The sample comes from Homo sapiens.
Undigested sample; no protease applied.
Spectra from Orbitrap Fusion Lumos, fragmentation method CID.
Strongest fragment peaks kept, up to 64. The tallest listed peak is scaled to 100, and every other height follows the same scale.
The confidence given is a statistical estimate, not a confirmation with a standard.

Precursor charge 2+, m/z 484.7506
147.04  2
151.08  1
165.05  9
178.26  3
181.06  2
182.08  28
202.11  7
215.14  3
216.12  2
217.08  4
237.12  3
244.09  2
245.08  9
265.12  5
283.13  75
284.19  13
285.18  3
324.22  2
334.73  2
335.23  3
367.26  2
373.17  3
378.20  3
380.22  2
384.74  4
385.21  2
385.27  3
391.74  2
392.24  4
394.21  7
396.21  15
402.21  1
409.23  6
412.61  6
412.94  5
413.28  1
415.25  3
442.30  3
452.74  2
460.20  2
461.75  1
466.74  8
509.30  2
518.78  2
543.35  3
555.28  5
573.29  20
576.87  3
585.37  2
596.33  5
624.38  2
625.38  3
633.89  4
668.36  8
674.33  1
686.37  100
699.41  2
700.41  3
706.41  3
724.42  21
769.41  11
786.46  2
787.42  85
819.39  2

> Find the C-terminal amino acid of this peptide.
It is tyrosine (Y).

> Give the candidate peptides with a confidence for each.
DEKSIITY
Posterior probability: 99%

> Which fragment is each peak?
{"686.37": "b6", "787.42": "b7", "283.13": "y2", "182.08": "y1", "724.42": "y6", "573.29": "b5", "396.21": "y3", "769.41": "b7-H2O", "245.08": "b2", "668.36": "b6-H2O", "394.21": "b7(2+)", "555.28": "b5-H2O", "596.33": "y5", "265.12": "y2-H2O", "217.08": "a2", "415.25": "internal SIIT", "378.20": "y3-H2O", "442.30": "internal KSII", "706.41": "y6-H2O", "215.14": "internal IT", "373.17": "b3", "385.21": "b7-H2O(2+)", "460.20": "b4", "509.30": "y4"}

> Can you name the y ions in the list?
y1, y2, y3, y4, y5 and y6.

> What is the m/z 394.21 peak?
The signal at m/z 394.21 corresponds to b7(2+), namely the first 7 residues (DEKSIIT), charge 2+.

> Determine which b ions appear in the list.
b2, b3, b4, b5, b6 and b7.